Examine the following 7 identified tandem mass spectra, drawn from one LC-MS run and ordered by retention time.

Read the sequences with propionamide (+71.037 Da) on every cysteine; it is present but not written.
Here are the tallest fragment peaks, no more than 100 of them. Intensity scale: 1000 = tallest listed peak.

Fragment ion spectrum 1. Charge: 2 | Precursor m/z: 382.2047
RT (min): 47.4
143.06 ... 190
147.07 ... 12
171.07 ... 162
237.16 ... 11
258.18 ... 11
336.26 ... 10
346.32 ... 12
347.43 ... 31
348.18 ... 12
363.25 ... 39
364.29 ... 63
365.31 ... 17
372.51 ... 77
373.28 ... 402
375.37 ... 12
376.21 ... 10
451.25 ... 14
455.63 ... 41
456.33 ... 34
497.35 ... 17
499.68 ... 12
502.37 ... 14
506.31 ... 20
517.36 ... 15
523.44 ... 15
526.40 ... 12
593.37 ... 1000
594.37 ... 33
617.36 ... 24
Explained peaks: a2 at 143.06; b2 at 171.07; y5 at 593.37; y5 M+1 at 594.37; b6 at 617.36
Best hit: GISDLMK - 95%
PTMs: none | Mass error: +0.4 ppm | Intensity explained: 61% | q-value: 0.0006 | Neutral mass: 762.395 Da

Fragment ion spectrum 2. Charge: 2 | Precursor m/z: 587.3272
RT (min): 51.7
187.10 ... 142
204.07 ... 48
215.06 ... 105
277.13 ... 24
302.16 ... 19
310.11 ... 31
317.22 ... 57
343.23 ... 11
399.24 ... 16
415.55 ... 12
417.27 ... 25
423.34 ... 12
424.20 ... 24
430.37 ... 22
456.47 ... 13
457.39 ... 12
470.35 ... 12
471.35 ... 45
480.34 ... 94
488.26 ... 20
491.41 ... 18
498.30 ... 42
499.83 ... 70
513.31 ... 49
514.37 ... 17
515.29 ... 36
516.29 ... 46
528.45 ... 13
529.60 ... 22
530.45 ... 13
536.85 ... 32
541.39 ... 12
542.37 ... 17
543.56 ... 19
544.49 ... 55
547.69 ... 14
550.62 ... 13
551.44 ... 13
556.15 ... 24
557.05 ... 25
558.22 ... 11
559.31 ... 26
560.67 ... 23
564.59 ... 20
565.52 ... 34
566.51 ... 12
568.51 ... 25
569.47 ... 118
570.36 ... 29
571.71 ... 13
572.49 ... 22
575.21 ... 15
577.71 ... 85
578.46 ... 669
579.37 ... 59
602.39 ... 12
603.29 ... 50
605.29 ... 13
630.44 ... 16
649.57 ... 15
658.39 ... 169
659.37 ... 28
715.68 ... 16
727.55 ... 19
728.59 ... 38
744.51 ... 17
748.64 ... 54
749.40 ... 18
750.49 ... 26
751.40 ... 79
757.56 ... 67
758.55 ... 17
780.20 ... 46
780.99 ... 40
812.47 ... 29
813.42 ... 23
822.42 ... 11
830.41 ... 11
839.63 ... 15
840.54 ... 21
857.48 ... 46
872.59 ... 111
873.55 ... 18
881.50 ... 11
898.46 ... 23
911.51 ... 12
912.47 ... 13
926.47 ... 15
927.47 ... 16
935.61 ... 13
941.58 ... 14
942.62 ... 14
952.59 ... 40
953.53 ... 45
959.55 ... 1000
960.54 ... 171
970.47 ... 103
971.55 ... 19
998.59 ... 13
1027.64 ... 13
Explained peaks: a2 or y2-NH3 at 187.10; y2 at 204.07; b2 at 215.06; y3 at 317.22; b4 at 417.27; y4 at 430.37; y9^2 at 480.34; b5-H2O at 498.30; b5 at 516.29; y10^2 at 536.85; y5 at 544.49; prec-H2O^2 at 578.46; y6 at 658.39; y6 M+1 at 659.37; y7 at 757.56; y7 M+1 at 758.55; b8-NH3 at 840.54; b8 at 857.48; y8 at 872.59; y8 M+1 at 873.55; b9-H2O at 952.59; b9-NH3 at 953.53; y9 at 959.55; y9 M+1 at 960.54; b9 at 970.47; b9 M+1 at 971.55
Best hit: TLSDVNNILGK - 99%
PTMs: none | Mass error: -0.2 ppm | Intensity explained: 64% | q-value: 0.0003 | From protein: DNA polymerase III PolC-type (polC, Q18BG8) | Neutral mass: 1172.640 Da

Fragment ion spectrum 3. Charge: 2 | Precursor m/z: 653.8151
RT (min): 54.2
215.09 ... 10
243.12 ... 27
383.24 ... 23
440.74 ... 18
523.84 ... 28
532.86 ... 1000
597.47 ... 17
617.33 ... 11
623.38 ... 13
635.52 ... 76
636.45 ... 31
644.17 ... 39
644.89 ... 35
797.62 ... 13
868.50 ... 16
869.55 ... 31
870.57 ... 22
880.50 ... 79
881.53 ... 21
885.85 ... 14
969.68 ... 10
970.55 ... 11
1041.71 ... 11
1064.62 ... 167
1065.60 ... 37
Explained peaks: b2 at 243.12; y8-H2O^2 at 523.84; y8^2 at 532.86; prec-H2O^2 at 644.89; y6 at 880.50; y6 M+1 at 881.53; y8 at 1064.62; y8 M+1 at 1065.60
Best hit: IEPSPYWMQR - 90%
PTMs: none | Mass error: -1.5 ppm | Intensity explained: 79% | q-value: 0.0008 | From protein: Phenylalanine--tRNA ligase beta subunit (pheT, Q189P6) | Neutral mass: 1305.616 Da

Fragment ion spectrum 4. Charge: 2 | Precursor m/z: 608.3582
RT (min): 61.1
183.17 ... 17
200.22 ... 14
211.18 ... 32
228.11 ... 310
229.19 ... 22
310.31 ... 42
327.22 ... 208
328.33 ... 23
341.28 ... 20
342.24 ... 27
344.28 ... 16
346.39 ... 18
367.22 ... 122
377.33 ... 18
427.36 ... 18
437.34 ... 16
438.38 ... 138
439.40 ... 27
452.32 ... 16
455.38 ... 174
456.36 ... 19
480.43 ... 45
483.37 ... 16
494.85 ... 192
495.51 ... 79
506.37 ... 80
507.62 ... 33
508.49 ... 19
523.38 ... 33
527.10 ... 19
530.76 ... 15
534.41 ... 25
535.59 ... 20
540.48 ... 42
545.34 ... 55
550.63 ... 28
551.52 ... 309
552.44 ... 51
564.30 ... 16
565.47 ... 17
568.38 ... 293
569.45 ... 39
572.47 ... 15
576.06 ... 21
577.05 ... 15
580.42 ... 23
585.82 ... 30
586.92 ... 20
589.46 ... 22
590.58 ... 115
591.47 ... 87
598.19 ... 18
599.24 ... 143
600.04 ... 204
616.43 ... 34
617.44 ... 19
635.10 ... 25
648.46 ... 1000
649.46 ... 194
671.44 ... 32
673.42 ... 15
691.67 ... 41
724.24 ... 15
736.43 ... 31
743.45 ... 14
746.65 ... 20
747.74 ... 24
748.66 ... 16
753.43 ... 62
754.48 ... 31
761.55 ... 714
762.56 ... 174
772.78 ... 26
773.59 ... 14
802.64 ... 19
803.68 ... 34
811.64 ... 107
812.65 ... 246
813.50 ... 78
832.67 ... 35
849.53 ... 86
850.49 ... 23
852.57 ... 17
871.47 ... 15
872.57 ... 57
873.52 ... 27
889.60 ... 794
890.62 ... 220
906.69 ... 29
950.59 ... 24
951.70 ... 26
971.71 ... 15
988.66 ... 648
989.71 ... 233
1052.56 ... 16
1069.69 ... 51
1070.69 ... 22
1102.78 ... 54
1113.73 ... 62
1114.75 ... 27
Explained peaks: b2-NH3 at 211.18; b2 at 228.11; b3 at 327.22; y3 at 367.22; b4-NH3 at 438.38; b4-NH3 M+1 at 439.40; b4 at 455.38; b4 M+1 at 456.36; y4 at 480.43; y9^2 at 494.85; y5-NH3 at 534.41; y5 at 551.52; y5 M+1 at 552.44; b5 at 568.38; b5 M+1 at 569.45; prec-H2O^2 at 599.24; y6 at 648.46; y6 M+1 at 649.46; b7 at 736.43; y7 at 761.55; y7 M+1 at 762.56; b8 at 849.53; b8 M+1 at 850.49; y8-NH3 at 872.57; y8-NH3 M+1 at 873.52; y8 at 889.60; y8 M+1 at 890.62; b9 at 906.69; y9 at 988.66; y9 M+1 at 989.71; b10 at 1069.69; b10 M+1 at 1070.69; y10 at 1102.78
Best hit: INVQLPALGYK - 99%
PTMs: none | Mass error: -0.4 ppm | Intensity explained: 73% | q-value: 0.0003 | From protein: Alpha-mannosidase (CD630_30120, Q184K1) | Neutral mass: 1214.702 Da

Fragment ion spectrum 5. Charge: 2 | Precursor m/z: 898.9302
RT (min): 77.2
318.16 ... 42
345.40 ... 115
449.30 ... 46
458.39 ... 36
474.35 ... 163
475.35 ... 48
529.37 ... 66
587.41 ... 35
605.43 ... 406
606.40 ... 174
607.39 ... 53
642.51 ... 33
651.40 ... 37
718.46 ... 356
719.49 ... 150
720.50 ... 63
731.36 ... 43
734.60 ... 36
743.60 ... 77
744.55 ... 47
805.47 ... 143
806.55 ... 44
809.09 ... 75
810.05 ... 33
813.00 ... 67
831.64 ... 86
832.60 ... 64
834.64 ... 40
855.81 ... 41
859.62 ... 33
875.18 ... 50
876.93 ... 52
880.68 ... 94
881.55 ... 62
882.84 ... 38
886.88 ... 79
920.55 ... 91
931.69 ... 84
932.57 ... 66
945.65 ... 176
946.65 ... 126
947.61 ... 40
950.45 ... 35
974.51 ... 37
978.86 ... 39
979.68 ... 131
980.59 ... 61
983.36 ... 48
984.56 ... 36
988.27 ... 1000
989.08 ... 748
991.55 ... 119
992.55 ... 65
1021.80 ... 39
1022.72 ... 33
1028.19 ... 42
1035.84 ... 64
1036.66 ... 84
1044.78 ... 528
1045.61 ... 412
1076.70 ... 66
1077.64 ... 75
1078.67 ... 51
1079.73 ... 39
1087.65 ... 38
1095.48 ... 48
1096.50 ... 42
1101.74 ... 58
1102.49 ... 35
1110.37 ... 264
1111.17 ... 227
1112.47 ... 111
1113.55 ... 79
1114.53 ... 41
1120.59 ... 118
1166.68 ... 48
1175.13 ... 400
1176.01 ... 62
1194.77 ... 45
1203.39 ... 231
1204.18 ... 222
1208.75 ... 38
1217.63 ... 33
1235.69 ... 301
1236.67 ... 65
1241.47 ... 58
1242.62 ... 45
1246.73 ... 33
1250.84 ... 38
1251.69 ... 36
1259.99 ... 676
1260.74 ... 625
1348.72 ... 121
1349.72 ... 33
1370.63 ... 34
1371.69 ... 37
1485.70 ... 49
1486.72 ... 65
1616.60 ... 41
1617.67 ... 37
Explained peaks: b3-H2O at 318.16; b4 at 449.30; y3 at 458.39; y4 at 529.37; y5 at 642.51; y6 at 805.47; y13^2 at 813.00; y7 at 920.55; y8 at 991.55; b9 at 992.55; y9-H2O at 1102.49; y9 at 1120.59; y10-H2O at 1217.63; y10 at 1235.69; y10 M+1 at 1236.67; y11 at 1348.72; y11 M+1 at 1349.72
Best hit: ATYLIDEADYIACHK - 90%
PTMs: only the fixed ones | Mass error: +0.4 ppm | Intensity explained: 12% | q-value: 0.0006 | From protein: Pyruvate:ferredoxin oxidoreductase (pfo, Q183B6) | Neutral mass: 1795.846 Da

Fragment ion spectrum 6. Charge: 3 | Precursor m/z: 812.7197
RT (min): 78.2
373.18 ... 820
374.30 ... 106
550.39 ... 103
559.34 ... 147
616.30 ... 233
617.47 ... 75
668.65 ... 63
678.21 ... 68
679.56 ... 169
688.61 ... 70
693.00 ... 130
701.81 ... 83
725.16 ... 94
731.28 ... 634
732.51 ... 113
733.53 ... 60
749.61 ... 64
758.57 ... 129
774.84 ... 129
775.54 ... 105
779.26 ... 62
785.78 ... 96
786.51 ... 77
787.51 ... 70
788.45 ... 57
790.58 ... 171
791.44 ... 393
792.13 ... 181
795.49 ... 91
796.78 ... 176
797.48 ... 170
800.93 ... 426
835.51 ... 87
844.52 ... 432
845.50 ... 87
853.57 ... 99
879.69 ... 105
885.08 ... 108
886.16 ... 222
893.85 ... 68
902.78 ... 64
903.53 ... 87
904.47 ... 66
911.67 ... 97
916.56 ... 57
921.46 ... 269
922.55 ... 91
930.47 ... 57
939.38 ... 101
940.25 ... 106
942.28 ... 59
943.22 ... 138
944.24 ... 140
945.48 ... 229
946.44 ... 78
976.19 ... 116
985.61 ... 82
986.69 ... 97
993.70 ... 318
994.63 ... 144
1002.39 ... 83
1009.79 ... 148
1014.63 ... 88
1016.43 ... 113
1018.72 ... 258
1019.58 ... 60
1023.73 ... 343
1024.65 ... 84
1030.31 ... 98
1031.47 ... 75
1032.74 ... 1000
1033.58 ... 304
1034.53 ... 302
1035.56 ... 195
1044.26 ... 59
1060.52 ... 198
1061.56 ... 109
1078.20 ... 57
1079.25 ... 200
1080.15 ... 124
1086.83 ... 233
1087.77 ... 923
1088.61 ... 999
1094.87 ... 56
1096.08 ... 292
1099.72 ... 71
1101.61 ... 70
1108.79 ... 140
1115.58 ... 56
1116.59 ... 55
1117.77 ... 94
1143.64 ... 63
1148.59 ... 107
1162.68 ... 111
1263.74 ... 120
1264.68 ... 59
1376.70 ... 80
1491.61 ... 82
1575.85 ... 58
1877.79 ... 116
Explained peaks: y3 at 373.18; y3 M+1 at 374.30; b5 at 550.39; y4 at 559.34; y5 at 616.30; y5 M+1 at 617.47; y12-H2O^2 at 693.00; y12^2 at 701.81; y6 at 731.28; y13-H2O^2 at 749.61; y13^2 at 758.57; b14^2 at 796.78; y7 at 844.52; y7 M+1 at 845.50; b15^2 at 853.57; y15^2 at 879.69; b8 at 921.46; b8 M+1 at 922.55; b17-H2O^2 at 930.47; b17^2 at 939.38; y16^2 at 944.24; y8 at 945.48; y8 M+1 at 946.44; b9-H2O at 1016.43; b18-H2O^2 at 1023.73; b18^2 at 1032.74; y18-H2O^2 at 1044.26; y9 at 1060.52; y9 M+1 at 1061.56; y19^2 at 1117.77; b10 at 1148.59; b11 at 1263.74; b11 M+1 at 1264.68; b12 at 1376.70; b13 at 1491.61; b17 at 1877.79
Best hit: TTEFAEELLNDLDTLDGWPEK - 99%
PTMs: none | Mass error: -0.3 ppm | Intensity explained: 41% | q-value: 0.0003 | From protein: Leucine--tRNA ligase (leuS, Q182K8) | Neutral mass: 2435.137 Da

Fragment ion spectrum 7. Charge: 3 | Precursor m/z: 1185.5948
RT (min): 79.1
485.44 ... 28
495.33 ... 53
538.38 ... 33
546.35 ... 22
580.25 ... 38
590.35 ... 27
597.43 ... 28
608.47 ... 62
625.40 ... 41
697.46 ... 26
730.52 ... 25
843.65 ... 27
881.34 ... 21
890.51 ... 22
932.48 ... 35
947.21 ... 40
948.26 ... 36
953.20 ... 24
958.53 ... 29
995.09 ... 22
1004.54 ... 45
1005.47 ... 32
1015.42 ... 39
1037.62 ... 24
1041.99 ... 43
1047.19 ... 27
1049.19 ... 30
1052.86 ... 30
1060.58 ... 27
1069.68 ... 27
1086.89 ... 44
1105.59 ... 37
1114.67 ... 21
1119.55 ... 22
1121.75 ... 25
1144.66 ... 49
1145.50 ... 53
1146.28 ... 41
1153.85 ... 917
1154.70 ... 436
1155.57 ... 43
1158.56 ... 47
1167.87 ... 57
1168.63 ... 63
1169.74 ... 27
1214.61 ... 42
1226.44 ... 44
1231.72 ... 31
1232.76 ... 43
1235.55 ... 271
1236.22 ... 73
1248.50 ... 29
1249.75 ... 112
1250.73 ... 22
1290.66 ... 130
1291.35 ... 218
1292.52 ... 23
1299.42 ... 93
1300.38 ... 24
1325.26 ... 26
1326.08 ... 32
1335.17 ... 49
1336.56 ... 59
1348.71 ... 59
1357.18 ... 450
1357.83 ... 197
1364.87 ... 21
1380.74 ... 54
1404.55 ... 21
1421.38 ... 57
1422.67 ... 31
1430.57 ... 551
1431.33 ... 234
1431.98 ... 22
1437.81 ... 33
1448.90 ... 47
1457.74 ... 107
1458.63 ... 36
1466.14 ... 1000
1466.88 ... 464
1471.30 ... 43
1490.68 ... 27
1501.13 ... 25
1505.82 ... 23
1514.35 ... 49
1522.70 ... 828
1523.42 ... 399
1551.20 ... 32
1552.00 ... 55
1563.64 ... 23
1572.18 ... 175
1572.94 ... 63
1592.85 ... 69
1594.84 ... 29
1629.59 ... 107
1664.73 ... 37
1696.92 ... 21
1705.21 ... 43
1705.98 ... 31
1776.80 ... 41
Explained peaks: b7 at 625.40; y6 at 730.52; y8 at 932.48; y16^2 at 947.21; b10 at 958.53; y17^2 at 1004.54; y9 at 1060.58; y20^2 at 1153.85; y21^2 at 1235.55; b12 at 1249.75; b12 M+1 at 1250.73; y22^2 at 1299.42; y24^2 at 1430.57; y12 at 1437.81; y25^2 at 1466.14; y26^2 at 1522.70; y27^2 at 1572.18
Best hit: GLGANVIAFDQYPNSDLNDILTYKDSLEDLLK - 90%
PTMs: none | Mass error: -5.7 ppm | Intensity explained: 44% | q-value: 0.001 | Neutral mass: 3553.763 Da

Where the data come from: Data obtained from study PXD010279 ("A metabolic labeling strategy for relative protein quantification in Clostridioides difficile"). The specimen is from Clostridioides difficile 630. Conditions of this sample: strain: 630Δerm; material: cells; extract: cytosolic protein fraction; medium: brain heart infusion (BHI) complex medium; time: late exponential phase; internal standard: 15N-labelled cells grown on 15N-CDCM. Enzyme used for proteolysis: trypsin. Instrument: LTQ Orbitrap Velos (fragmentation by CID). Expect fragment mass errors of up to 0.5 m/z.